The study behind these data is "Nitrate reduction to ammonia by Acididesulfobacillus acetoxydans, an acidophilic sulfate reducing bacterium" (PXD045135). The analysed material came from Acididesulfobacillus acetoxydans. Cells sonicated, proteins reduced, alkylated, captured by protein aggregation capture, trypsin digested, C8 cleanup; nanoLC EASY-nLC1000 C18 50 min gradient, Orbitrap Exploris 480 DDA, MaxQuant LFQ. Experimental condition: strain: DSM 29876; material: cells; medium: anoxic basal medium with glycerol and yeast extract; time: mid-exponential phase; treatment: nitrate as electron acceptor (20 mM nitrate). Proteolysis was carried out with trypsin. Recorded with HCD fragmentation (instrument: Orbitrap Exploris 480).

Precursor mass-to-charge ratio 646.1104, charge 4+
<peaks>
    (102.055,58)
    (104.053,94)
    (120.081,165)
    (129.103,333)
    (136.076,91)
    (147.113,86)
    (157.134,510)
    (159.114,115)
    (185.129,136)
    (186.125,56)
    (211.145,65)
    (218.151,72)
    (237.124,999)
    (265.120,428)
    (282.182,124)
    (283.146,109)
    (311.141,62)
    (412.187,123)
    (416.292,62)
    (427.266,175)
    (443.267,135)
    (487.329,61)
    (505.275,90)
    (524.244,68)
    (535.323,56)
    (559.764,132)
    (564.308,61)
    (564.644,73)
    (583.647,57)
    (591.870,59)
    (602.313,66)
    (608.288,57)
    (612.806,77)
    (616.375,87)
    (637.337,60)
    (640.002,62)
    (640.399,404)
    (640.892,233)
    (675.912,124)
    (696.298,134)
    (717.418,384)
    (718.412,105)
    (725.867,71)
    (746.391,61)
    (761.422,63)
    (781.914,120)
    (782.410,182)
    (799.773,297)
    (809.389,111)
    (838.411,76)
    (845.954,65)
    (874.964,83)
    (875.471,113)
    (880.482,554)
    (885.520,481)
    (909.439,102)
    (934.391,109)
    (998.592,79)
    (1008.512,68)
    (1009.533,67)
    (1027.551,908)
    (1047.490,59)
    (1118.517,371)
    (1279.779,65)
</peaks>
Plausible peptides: {"AIDEGRFAEEIAPLAIPQKKGEAK": 0.99}
PTMs: none
Elemental formula: C115H189N31O36
Precursor neutral mass: 2580.412 Da
Residues whose order the peaks leave open: A1-I2, G5-E10, P17-E22
Explained peaks:
ion	m/z
immonium E	102.055
immonium F	120.081
y1-H2O	129.103
y1	147.113
a2	157.134
b2	185.129
y2	218.151
internal-IAP	282.182
y12+++	427.266
y8++	443.267
y10++	535.323
b10++	559.764
y11++	591.870
y12++	640.399
y13++	675.912
y20+++	718.412
y21+++	761.422
y22+++	799.773
y8	885.520
y9	998.592
b10	1118.517
y12	1279.779
Another precursor seems to contribute: TYFYTEAGIVK (2+, m/z 646.33): b2 265.120, b3 412.187, y4 416.292, y5 487.329, y7 717.418, y8 880.482, y9 1027.551